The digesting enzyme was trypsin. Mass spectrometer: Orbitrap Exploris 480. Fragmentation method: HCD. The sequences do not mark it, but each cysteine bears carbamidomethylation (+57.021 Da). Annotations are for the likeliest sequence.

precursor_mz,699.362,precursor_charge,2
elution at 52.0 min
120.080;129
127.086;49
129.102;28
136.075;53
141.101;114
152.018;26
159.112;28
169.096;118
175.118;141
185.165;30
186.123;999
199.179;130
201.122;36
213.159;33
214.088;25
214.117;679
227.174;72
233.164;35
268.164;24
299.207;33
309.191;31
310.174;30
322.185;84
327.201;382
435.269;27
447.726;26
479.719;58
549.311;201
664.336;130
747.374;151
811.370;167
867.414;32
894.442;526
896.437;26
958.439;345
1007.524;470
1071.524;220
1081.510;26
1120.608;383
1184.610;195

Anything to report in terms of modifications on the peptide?
Yes. The peptide carries the following: oxidation on M6.

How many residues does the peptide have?
Residue count: 11.

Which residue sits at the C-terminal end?
R = arginine.

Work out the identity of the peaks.
y1+ +R	175.118
y2+ +F	322.185
y3+ +I	435.269
y4+ +N	549.311
y5+ +D	664.336
y6+ +M[+15.9949]	811.370
y7+ +F	958.439
y7++	479.719
y8+ +L	1071.524
y9+ +L	1184.610
b2+ +NV	214.117
b3+ +L	327.201
y6-CH4SO+	747.374
y7-CH4SO+	894.442
y7-CH4SO++	447.726
y8-CH4SO+	1007.524
y9-CH4SO+	1120.608
b3-H2O+	309.191
b3-NH3+	310.174
a2+	186.123
a3+	299.207
int VL-CO	185.165
int LL-CO	199.179
int VL	213.159
int LL	227.174
imm(F)	120.080

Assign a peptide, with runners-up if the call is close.
NVLLFM[+15.9949]DNIFR, probability 99%

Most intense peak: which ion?
Peak m/z 186.123 -> a2+: the first 2 residues (NV), charge 1+, minus CO.

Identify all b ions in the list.
b2 and b3.

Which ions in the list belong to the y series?
y1, y2, y3, y4, y5, y6, y7, y8 and y9.